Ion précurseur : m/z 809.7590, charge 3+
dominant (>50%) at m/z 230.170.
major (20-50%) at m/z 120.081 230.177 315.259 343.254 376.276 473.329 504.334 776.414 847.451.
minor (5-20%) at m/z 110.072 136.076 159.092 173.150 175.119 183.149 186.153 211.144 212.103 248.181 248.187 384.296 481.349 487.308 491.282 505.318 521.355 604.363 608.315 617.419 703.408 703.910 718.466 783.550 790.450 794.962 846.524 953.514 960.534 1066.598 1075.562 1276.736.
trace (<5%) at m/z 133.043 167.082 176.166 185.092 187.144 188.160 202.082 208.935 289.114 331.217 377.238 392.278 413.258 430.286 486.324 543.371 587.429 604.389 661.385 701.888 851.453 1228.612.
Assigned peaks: imm F (120.081); cleaved tag (230.170); internal SSN (289.114); y1 (376.276); b1 (377.238); y2-H2O (486.324); y2-NH3 (487.308); b2 (491.282); y2 (504.334); b3 (604.363); y3 (617.419); b4 (661.385); y4 (718.466); b5 (776.414); y5 (846.524); b6 (847.451); b7 (960.534); b8 (1075.562)
Peptide: [TMT6plex]-FNLGDALDSSNSMQTIQK[TMT6plex]
Confidence: 99%
Modified residues: a TMT 6/10/11-plex tag on the N-terminus and a TMT 6/10/11-plex tag on K18
Elemental formula: C98[13C]8H173N25[15N]2O35S
Monoisotopic mass: 2426.2517 Da
Share of listed intensity explained: 49%
Cleavages seen: 13 of 17
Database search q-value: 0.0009
Protein: Keratin, type I cytoskeletal 18 (KRT18, P05783)

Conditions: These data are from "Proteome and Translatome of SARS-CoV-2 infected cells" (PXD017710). Organism of origin: Homo sapiens. Experimental condition: run type: fraction series; material: cells; fraction: 6. The proteins had been digested by trypsin. MS/MS on Q Exactive HF, fragmentation by HCD.